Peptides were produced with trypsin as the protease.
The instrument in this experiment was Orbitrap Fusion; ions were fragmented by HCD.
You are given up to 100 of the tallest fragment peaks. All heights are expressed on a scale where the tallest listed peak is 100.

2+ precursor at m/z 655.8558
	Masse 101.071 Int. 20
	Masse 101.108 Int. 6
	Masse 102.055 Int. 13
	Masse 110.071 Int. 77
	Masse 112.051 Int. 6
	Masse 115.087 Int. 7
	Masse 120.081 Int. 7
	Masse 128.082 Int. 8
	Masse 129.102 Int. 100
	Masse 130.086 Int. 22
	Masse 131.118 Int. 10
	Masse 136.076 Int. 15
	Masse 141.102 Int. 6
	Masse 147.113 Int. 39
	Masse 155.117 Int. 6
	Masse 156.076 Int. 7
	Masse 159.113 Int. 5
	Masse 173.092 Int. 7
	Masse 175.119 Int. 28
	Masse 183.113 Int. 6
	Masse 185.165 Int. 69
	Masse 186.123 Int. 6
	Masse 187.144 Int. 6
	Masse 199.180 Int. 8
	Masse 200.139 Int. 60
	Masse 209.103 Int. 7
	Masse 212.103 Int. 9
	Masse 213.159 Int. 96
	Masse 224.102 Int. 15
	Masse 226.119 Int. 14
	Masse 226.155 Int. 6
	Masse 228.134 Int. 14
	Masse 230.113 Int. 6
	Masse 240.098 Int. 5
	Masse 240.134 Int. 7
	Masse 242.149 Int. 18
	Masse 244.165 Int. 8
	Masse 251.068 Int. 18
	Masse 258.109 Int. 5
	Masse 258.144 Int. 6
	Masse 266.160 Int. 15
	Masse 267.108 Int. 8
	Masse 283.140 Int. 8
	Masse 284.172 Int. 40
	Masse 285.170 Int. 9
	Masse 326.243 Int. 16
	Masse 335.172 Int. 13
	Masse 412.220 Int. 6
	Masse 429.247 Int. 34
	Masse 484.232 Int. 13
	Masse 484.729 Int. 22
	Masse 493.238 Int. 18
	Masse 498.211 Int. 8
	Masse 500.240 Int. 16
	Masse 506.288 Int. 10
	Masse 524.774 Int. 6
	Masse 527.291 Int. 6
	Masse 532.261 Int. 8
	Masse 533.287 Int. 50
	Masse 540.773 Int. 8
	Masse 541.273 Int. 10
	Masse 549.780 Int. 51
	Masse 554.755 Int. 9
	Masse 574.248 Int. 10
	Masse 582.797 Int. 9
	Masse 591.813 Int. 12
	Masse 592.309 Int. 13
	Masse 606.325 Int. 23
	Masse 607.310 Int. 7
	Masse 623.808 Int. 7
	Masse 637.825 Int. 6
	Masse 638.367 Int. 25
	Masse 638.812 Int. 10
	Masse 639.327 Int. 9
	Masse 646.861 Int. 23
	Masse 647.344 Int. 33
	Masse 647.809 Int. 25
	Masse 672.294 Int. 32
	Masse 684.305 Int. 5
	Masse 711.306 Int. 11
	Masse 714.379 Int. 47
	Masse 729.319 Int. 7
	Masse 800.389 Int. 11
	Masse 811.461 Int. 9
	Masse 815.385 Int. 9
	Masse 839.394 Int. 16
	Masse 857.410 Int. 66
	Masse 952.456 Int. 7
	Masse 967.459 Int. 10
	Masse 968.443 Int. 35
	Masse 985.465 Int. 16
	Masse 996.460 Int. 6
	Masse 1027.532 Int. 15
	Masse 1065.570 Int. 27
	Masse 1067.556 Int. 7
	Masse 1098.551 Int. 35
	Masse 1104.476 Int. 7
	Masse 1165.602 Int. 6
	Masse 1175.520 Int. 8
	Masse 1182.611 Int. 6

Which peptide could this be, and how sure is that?
VLLQGKGDSEHK (near certain)

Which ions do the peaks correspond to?
imm Q 101.07, imm K 101.11, imm E 102.06, imm H 110.07, y1-H2O 129.10, y1-NH3 130.09, y1 147.11, a2 185.17, internal-GK 186.12, b2 213.16, internal-LQ 242.15, y2-H2O 266.16, internal-EH 267.11, y2 284.17, b3 326.24, y9-H2O^2+ 484.23, y9-NH3^2+ 484.73, y9^2+ 493.24, y4 500.24, y10-H2O^2+ 540.77, y10-H2O^2+ isotope 541.27, y10^2+ 549.78, y11^2+ 606.33, prec-NH3^2+ 647.34, y6 672.29, y7 800.39, b8 811.46, y8-H2O 839.39, y8 857.41, y9-H2O 967.46, y9-NH3 968.44, y9 985.47, b10 1027.53, y10 1098.55

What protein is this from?
Myosin-9 (MYH9, P35579), residues 1235 to 1246.

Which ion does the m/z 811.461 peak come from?
The ion at m/z 811.461 is b8, corresponding to the first 8 residues (VLLQGKGD), charge 1+.

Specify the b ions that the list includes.
b2, b3, b8 and b10.

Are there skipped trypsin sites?
1 in total, after K6.